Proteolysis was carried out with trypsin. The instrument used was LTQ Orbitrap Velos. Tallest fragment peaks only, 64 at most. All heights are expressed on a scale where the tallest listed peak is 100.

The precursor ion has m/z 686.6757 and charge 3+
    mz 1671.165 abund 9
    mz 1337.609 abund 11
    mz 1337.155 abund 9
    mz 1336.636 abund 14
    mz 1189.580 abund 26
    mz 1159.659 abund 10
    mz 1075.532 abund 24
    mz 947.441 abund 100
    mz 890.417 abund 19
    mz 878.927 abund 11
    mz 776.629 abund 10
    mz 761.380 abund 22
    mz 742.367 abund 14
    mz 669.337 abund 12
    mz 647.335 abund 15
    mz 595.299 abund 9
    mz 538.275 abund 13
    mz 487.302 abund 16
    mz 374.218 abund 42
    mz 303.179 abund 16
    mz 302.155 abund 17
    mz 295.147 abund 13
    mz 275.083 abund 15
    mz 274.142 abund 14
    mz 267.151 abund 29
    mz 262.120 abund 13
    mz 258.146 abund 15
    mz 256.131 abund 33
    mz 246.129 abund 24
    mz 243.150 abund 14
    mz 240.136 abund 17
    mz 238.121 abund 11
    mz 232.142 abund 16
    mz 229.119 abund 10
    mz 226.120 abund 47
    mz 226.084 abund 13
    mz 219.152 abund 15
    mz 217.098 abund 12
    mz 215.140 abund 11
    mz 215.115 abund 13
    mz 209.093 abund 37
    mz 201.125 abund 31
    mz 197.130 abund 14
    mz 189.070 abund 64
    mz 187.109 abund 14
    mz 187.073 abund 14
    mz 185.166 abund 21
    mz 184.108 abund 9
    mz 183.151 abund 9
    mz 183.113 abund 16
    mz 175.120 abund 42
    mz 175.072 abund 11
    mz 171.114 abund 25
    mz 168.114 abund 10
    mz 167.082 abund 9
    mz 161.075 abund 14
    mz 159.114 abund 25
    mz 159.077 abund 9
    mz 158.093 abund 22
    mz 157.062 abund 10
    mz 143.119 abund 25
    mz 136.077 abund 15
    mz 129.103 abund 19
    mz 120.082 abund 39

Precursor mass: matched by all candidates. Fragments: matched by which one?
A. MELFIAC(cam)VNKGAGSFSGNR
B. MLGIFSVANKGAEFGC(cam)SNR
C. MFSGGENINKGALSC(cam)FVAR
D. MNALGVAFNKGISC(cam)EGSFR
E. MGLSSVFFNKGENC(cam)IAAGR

E, MGLSSVFFNKGENC(cam)IAAGR. Matched b and y ions by option: 1 for A, 3 for B, 1 for C, 1 for D and 18 for E.

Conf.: firm
Fragment annotation:
| m/z | ion |
|---|---|
| 175.120 | y1 |
| 232.142 | y2 |
| 303.179 | y3 |
| 374.218 | y4 |
| 487.302 | y5 |
| 647.335 | y6 |
| 761.380 | y7 |
| 890.417 | y8 |
| 947.441 | y9 |
| 1075.532 | y10 |
| 538.275 | y10²⁺ |
| 1189.580 | y11 |
| 595.299 | y11²⁺ |
| 1336.636 | y12 |
| 742.367 | y13²⁺ |
| 878.927 | y16²⁺ |
| 189.070 | b2 |
| 302.155 | b3 |
| 158.093 | y1-NH3 |
| 215.115 | y2-NH3 |
| 161.075 | a2 |
| 143.119 | GL-CO internal |
| 157.062 | SS-H2O internal |
| 159.077 | GE-CO internal |
| 159.114 | SV-CO internal |
| 171.114 | GL internal |
| 175.072 | SS internal |
| 183.113 | LS-H2O internal |
| 187.073 | GE internal |
| 187.109 | SV internal |
| 201.125 | LS internal |
| 240.136 | GLS-H2O internal |
| 256.131 | SSV-H2O internal |
| 258.146 | GLS internal |
| 262.120 | FN internal |
| 267.151 | FF-CO internal |
| 274.142 | SSV internal |
| 275.083 | NC(cam) internal |
| 295.147 | FF internal |
| 120.082 | F immonium |